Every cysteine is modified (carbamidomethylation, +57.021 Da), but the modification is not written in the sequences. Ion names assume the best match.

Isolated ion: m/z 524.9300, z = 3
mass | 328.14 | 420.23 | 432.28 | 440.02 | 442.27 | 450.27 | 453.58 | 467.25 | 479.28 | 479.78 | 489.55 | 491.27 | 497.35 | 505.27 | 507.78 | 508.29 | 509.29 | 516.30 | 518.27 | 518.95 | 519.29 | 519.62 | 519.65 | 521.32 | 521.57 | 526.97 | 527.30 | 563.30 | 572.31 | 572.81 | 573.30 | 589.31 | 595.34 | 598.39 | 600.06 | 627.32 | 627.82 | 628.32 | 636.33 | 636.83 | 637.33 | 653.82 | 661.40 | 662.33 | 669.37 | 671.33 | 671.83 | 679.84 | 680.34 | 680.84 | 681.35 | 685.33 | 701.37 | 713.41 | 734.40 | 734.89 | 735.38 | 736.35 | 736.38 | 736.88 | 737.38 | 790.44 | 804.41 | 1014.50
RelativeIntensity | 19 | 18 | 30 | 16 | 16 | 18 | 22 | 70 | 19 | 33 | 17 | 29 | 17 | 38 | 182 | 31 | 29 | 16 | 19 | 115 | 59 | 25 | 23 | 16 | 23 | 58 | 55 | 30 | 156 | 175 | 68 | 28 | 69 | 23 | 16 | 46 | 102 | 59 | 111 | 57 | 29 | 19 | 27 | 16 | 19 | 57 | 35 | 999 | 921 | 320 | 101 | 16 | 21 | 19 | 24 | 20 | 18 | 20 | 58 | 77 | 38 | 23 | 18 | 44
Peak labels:
mz,ion
467.25,y3
595.34,y4
1014.50,y9
507.78,y9++
572.31,y10++
636.33,y11++
679.84,y12++
736.38,y13++
598.39,b6-H2O
518.95,precursor-H2O+++
Best match: TLSQEGGPAHKREY (confidence 99%)
PTMs: none | Chemical formula: C67H105N21O23 | Calculated mass: 1571.7692 Da | Mass error: -0.7 ppm | Species: Homo sapiens | Observed mass: 1571.768 Da | Residues whose order the peaks leave open: G6-H10, R12-Y14

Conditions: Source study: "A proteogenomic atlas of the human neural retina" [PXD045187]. Sample source (organism): Homo sapiens. Sample conditions: material: neural retina; clinical group: healthy (no visual impairment). The proteins were cleaved with chymotrypsin. Instrument used: timsTOF Pro 2. MS2 resolution: low (0.5 m/z tolerance).